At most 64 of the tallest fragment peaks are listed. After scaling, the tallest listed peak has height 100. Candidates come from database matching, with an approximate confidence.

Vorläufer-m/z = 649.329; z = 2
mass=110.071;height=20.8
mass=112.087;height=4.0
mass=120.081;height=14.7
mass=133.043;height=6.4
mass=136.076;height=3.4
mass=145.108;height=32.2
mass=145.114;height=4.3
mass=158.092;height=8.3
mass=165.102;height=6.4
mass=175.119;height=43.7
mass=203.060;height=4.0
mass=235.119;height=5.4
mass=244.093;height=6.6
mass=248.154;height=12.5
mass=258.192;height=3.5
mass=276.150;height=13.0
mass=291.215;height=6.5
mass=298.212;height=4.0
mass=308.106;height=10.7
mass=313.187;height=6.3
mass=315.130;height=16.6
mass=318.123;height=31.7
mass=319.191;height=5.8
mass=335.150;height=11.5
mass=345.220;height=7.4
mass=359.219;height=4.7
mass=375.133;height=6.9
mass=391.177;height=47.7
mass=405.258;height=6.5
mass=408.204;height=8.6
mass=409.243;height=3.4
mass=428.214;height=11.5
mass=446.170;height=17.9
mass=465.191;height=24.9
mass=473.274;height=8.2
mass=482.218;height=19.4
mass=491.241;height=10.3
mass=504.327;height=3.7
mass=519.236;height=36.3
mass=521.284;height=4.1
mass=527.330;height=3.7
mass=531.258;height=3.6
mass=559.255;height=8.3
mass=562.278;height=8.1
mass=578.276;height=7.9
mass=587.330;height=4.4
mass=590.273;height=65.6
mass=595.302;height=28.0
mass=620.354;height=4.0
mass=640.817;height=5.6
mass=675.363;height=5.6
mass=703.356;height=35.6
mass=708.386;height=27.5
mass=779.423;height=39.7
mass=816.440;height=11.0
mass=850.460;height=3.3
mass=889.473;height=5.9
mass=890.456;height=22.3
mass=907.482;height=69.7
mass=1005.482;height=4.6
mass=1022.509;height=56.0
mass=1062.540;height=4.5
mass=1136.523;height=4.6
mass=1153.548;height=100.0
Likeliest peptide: [+144.1021]-MDQAIIFC[+57.0215]R (confidence 99%)
Molecular formula: C53[13C]3H92N15[15N]O15S2 | Calculated mass: 1296.6440 Da | Intensity explained: 74% | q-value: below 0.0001 | Protein: ATP-dependent RNA helicase DDX1 (Ddx1, Q91VR5) | Residues: 506-514 | Species: Mus musculus | Order not fixed by the main ion series: none
Annotated peaks:
  112.09 Imm-R-NH3
  120.08 Imm-F
  133.04 Imm-C(cam)
  145.11 cleaved tag
  158.09 y1-NH3
  175.12 y1
  244.09 internal DQ
  248.15 a1
  276.15 b1
  298.21 internal AII
  308.11 internal FC[+57.0215]
  313.19 internal QAI
  315.13 internal DQA
  318.12 y2-NH3
  335.15 y2
  391.18 b2
  428.21 internal DQAI
  465.19 y3-NH3
  482.22 y3
  491.24 a3
  519.24 b3
  562.28 a4
  578.28 y4-NH3
  590.27 b4
  595.30 y4
  640.82 precursor-NH3++
  675.36 a5
  703.36 b5
  708.39 y5
  779.42 y6
  816.44 b6
  890.46 y7-NH3
  907.48 y7
  1005.48 y8-NH3
  1022.51 y8

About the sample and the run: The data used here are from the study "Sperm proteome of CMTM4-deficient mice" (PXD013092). Taxonomy: Mus musculus. Recorded for this sample: material: sperm; itraq mix: Cmtm4 knockout and wild type. Proteolytic enzyme: trypsin. The measurements were made on Q Exactive.